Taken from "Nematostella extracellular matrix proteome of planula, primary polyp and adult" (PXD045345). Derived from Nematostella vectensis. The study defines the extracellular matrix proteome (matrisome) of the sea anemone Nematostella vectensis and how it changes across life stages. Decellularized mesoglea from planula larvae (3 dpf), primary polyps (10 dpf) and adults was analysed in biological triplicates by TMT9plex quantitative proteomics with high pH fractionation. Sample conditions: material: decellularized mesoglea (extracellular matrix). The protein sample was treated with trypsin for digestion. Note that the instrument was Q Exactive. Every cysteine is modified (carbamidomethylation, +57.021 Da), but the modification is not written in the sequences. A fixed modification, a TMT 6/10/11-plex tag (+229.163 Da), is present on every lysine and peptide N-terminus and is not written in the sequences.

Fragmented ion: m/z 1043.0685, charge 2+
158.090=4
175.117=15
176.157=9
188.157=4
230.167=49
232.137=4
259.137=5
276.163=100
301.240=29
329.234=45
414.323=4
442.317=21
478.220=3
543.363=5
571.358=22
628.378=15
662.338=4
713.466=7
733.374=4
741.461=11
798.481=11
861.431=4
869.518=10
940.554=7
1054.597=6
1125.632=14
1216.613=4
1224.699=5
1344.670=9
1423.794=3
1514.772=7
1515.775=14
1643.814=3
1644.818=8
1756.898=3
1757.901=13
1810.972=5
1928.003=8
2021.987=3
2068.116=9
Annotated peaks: y1-NH3 = 158.090; y1 = 175.117; cleaved tag = 230.167; y2-NH3 = 259.137; y2 = 276.163; a1 = 301.240; b1 = 329.234; a2 = 414.323; b2 = 442.317; y4 = 478.220; a3 = 543.363; b3 = 571.358; b4 = 628.378; y6 = 662.338; a5 = 713.466; y7 = 733.374; b5 = 741.461; b6 = 798.481; y8 = 861.431; b7 = 869.518; b8 = 940.554; b9 = 1054.597; b10 = 1125.632; y12 = 1216.613; b11 = 1224.699; y14 = 1344.670; b13 = 1423.794; y16 = 1514.772; y17 = 1643.814; y18 = 1756.898
Call: VLEGLGAANAVQAALSDTR (99%)
Modified residues: only the fixed ones | Molecular formula: C86[13C]4H154N25[15N]O30 | Precursor error: -9.8 ppm | Intensity explained: 85% | Backbone bonds with an ion: 16 of 18 | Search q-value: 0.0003 | Protein match: Tudor domain-containing protein (NEMVEDRAFT_v1g246510, A7SP53) | Protein's organism: Nematostella vectensis | Residues the ladder does not order: A14-L15, S16-D17